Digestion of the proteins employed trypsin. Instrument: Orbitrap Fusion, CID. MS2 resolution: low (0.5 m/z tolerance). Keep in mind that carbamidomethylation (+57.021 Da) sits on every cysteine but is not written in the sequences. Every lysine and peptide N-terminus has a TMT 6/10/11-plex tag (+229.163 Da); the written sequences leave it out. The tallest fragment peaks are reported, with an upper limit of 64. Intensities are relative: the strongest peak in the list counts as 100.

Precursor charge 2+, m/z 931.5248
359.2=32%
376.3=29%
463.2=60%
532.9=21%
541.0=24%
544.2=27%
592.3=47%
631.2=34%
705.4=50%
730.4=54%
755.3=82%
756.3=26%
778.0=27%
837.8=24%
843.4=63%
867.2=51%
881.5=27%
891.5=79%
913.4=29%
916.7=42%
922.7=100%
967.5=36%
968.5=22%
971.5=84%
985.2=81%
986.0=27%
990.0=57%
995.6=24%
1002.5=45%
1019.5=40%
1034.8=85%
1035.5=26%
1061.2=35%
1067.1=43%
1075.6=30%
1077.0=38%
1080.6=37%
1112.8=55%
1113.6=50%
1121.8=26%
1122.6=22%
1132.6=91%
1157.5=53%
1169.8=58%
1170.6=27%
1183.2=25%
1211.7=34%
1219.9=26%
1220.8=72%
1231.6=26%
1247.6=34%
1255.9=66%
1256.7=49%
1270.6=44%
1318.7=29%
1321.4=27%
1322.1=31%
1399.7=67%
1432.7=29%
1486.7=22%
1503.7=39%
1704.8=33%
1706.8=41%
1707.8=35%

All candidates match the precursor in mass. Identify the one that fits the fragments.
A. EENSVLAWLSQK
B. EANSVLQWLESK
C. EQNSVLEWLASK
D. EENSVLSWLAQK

Best fit: B
Series b and y, matched ions: 5 for A, 21 for B, 8 for C and 5 for D.

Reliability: firm
Fragment matches:
b(1) 359.2
y(1) 376.3
y(2) 463.2
b(3) 544.2
y(3) 592.3
b(4) 631.2
y(4) 705.4
b(5) 730.4
b(6) 843.4
y(5) 891.5
parent-H2O²⁺ 922.7
b(7) 971.5
y(6) 1019.5
y(7) 1132.6
b(8) 1157.5
y(8) 1231.6
b(9) 1270.6
y(9) 1318.7
b(10) 1399.7
y(10) 1432.7
b(11) 1486.7
y(11) 1503.7